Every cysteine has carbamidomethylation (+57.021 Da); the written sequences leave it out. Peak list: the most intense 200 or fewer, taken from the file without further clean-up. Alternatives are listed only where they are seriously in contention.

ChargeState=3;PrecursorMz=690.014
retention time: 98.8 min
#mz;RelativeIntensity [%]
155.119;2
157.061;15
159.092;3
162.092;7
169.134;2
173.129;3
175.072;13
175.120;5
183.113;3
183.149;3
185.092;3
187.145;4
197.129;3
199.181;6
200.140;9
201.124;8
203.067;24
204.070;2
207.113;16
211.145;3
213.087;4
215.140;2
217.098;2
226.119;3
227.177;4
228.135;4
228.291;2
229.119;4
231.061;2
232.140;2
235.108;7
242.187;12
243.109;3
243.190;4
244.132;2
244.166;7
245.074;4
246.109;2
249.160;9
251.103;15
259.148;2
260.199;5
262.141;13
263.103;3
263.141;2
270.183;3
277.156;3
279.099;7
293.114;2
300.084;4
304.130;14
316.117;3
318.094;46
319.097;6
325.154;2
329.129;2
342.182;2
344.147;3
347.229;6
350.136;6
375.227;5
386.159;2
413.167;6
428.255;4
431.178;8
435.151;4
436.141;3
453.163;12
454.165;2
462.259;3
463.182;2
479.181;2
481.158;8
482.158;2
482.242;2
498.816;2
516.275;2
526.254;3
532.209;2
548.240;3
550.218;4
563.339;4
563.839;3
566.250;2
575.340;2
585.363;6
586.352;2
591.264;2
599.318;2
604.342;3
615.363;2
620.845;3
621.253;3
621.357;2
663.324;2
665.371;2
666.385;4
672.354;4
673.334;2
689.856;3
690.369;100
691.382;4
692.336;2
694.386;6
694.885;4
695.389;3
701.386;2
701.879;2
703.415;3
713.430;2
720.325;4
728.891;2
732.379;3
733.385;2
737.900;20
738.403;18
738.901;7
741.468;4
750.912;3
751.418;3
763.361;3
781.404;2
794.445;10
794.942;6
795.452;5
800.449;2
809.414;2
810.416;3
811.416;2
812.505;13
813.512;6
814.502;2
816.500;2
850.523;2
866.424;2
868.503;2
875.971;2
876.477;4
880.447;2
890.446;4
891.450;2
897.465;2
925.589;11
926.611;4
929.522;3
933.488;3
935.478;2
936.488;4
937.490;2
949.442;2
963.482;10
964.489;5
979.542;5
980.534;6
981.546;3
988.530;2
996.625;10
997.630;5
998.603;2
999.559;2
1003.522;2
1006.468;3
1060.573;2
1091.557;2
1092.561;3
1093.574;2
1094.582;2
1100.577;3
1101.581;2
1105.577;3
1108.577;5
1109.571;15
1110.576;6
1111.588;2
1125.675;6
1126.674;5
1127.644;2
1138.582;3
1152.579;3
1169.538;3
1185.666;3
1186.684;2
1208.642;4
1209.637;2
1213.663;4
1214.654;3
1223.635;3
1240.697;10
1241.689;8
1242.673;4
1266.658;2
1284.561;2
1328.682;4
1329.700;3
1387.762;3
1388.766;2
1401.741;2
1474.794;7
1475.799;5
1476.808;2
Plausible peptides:
1. SDDYISFDEAIARPIIDK [0.99]
Bond coverage: 14 of 17
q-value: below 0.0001
Precursor neutral mass: 2067.020 Da
Stretches of unproven order: S1-D2, P14-I15, D17-K18
Peak labels: a(2) = 175.072, b(2) = 203.067, b(2) 13C = 204.070, y(2)-H2O = 244.132, y(2) = 262.141, b(3)-H2O = 300.084, internal DEA = 316.117, b(3) = 318.094, b(3) 13C = 319.097, internal SFD = 350.136, y(3) = 375.227, a(4) = 453.163, a(4) 13C = 454.165, internal FDEA = 463.182, internal SFDE = 479.181, b(4) = 481.158, b(4) 13C = 482.158, y(9)(2+) = 498.816, y(10)(2+) = 563.339, y(10)(2+) 13C = 563.839, y(5) = 585.363, y(11)(2+) = 620.845, y(12)(2+) = 694.386, y(12)(2+) 13C = 694.885, y(12)(2+) 13C2 = 695.389, y(13)-H2O(2+) = 728.891, y(13)(2+) = 737.900, y(13)(2+) 13C = 738.403, y(13)(2+) 13C2 = 738.901, y(6) = 741.468, y(14)(2+) = 794.445, y(14)(2+) 13C = 794.942, y(7) = 812.505, y(7) 13C = 813.512, y(15)(2+) = 875.971, y(8) = 925.589, y(16)(2+) = 933.488, y(9) = 996.625, y(9) 13C = 997.630, y(10) = 1125.675, y(10) 13C = 1126.674, y(11) = 1240.697, y(12) = 1387.762, y(12) 13C = 1388.766, y(13) = 1474.794, y(13) 13C = 1475.799, y(13) 13C2 = 1476.808

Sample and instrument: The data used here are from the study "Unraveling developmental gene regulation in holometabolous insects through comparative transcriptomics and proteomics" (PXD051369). The sample analysed here came from Bombyx mori. Recorded for this sample: material: whole animal; time: pupa, day 3 post-pupation; stage: pupa. The sample was digested using trypsin. The peptide ions were fragmented by HCD; the mass spectrometer was Orbitrap Exploris 480.